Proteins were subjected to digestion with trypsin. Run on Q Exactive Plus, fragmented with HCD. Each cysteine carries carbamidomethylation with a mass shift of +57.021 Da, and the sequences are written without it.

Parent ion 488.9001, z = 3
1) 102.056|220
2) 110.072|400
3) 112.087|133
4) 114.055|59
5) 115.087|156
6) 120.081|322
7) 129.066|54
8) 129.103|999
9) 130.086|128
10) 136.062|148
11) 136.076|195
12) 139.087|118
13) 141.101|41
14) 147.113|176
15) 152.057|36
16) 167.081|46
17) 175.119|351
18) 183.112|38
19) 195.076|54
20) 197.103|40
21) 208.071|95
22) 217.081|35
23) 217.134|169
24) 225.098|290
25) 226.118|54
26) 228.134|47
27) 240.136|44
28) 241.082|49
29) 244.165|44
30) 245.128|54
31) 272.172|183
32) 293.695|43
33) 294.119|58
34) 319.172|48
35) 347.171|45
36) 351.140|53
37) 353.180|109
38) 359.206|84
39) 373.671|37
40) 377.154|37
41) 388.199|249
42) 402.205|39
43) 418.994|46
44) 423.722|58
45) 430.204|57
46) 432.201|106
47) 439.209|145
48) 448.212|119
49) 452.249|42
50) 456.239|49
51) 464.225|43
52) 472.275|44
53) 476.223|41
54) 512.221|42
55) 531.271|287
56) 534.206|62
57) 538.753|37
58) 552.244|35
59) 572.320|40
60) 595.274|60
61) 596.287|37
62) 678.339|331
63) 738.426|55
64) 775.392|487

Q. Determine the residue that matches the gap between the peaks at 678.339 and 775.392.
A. Gap: 97.053 | Match: proline (P) | Residue mass: 97.053

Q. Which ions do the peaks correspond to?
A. y1 175.12; y2 272.17; y3 432.20; y4 531.27; y5 678.34; y6 775.39; y6++ 388.20; y7++ 452.25; b2 225.10; b3-H3PO4 294.12; b4-H3PO4 351.14; b5-H3PO4 464.23; a2 197.10; prec-H3PO4+++ 456.24; PF-CO internal 217.13; PF internal 245.13; immonium H 110.07; immonium R-NH3 112.09; immonium F 120.08

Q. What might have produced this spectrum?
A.
1. SHS(ph)GLKPFVCPR | very strong, 98%

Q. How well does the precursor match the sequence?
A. The theoretical value, m/z 488.8988, yields a relative error of +2.7 ppm.